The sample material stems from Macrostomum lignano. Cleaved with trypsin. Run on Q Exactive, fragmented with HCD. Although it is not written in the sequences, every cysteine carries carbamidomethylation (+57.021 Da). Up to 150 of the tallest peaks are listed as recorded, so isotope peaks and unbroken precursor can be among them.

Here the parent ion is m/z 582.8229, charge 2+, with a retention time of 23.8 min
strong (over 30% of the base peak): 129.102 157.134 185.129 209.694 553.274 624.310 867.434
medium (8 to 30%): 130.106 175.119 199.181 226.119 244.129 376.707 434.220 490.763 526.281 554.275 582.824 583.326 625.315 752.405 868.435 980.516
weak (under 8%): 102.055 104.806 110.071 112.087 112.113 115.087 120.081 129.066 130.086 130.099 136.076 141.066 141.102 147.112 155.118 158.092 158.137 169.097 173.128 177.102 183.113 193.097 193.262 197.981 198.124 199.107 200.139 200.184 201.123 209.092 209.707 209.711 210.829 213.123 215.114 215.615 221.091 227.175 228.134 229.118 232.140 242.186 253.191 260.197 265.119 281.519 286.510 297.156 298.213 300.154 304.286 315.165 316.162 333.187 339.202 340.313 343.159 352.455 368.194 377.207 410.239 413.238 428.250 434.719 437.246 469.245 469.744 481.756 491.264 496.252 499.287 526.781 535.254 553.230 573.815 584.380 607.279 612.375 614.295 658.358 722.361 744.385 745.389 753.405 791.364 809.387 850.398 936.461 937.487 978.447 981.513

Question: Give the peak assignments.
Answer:
mz,ion
175.12,y1+
232.14,y2+
333.19,y3+
496.25,y4+
553.27,y5+
624.31,y6+
752.41,y7+
376.71,y7++
867.43,y8+
434.22,y8++
980.52,y9+
490.76,y9++
526.28,y10++
185.13,b2+
298.21,b3+
413.24,b4+
612.38,b6+
158.09,y1-NH3+
215.11,y2-NH3+
316.16,y3-NH3+
607.28,y6-NH3+
368.19,y7-NH3++
481.76,y9-H2O++
157.13,a2+
584.38,a6+
573.82,precursor-H2O++
582.82,precursor++
129.07,internal AG
193.10,internal GY-CO
200.14,internal KA
201.12,internal ID-CO
221.09,internal GY
229.12,internal ID
244.13,internal DK
265.12,internal YT
300.15,internal AID
315.17,internal DKA
428.25,internal AIDK
112.09,immonium R-NH3
136.08,immonium Y
158.14,a2+ iso1
377.21,y7++ iso1
434.72,y8++ iso1
491.26,y9++ iso1
526.78,y10++ iso1
554.28,y5+ iso1
583.33,precursor++ iso1
625.32,y6+ iso1
753.41,y7+ iso1
868.44,y8+ iso1
981.51,y9+ iso1

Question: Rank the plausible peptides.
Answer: LAIDKAGYTGR [almost certain]